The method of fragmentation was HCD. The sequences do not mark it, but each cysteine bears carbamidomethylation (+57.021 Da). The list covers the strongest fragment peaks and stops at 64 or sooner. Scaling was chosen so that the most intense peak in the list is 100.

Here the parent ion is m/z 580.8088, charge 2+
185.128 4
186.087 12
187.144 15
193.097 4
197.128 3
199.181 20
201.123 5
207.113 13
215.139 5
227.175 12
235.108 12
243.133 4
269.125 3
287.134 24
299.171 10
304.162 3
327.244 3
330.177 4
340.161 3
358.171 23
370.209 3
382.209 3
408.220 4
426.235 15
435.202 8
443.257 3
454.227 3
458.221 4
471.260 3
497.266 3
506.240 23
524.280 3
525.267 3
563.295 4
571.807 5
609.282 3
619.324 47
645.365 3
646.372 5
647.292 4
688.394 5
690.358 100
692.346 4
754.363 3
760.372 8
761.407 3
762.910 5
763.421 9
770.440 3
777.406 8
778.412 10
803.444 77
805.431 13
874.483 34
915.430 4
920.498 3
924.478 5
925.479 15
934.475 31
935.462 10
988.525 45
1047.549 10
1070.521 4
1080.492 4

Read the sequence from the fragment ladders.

From precursor m/z 580.8088 and charge 2+, the neutral mass comes to 1159.603 Da.

The y ladder begins at 19.018 (water plus a proton) and is read from the C-terminus:
y2 304.162: +285.144 = a gap that fits E + R, or V + W (order open)
y3 435.202: +131.040 = M
y4 506.240: +71.038 = A
y5 619.324: +113.084 = L/I
y6 690.358: +71.034 = A
y7 803.444: +113.086 = L/I
y8 874.483: +71.039 = A
y9 988.525: +114.042 = N
Gap between the last y ion and the whole peptide (MH+): 172.09 = a gap that fits A + T (order open)

The b ions, taken from the N-terminus, build up from a proton (1.007):
b ion 287.134: +286.127 = an unresolved gap
b ion 358.171: +71.037 = A
b ion 471.260: +113.089 = L/I

That gives <gap 172.09>NALALAM<gap 285.144>; these steps do not settle the rest. L stands for leucine or isoleucine, which have the same mass.

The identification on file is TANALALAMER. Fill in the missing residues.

TA weighs 172.085, for the gap of 172.09.
ER weighs 285.144, for the gap of 285.144.
Its calculated mass is 1159.602 Da, and the precursor gives 1159.603.

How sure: 0.99
Identified fragments: 185.128: internal-AL; 186.087: internal-AN; 269.125: b3-18; 287.134: b3; 299.171: internal-NAL; 304.162: y2; 330.177: a4; 340.161: b4-18; 358.171: b4; 370.209: internal-ANAL; 435.202: y3; 454.227: b5-17; 471.260: b5; 506.240: y4; 524.280: b6-18; 525.267: b6-17; 571.807: prec-18^2+; 619.324: y5; 690.358: y6; 803.444: y7; 874.483: y8; 988.525: y9